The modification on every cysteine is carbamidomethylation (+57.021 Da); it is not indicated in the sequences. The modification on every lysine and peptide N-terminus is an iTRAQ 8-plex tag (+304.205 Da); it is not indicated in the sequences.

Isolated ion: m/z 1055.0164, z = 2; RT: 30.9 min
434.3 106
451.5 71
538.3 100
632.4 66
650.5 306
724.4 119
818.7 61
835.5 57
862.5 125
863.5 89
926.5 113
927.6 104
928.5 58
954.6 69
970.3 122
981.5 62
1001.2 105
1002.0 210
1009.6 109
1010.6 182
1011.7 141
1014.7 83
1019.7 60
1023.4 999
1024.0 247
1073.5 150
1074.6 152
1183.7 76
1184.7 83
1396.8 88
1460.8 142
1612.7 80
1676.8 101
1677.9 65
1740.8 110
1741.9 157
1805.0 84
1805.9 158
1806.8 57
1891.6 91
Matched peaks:
- b3, 650.5
- b6, 1073.5
- y4, 724.4
- b5, 926.5
- b1, 434.3
- y2, 538.3
- y8, 1183.7
- y1, 451.5
- b3-H2O, 632.4
- y7-NH3, 1019.7
- y5-NH3, 835.5
Top hit: ETDM[+15.9949]EFPSQGESK 0.99
Modified residues: oxidation on M4
Mass error: -0.5 ppm
Intensity explained: 23%
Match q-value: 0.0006
Residues the ladder does not order: T2-D3, M4-E5, P7-Q9, G10-E11

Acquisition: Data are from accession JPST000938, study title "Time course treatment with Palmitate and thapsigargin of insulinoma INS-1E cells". Species of origin: Rattus rattus. Recorded for this sample: material: INS-1E insulinoma cells; strain: INS-1E. The digestion used trypsin. Which instrument and fragmentation? LTQ Orbitrap Velos and CID. Fragments were measured at unit resolution, so match them within 0.5 m/z.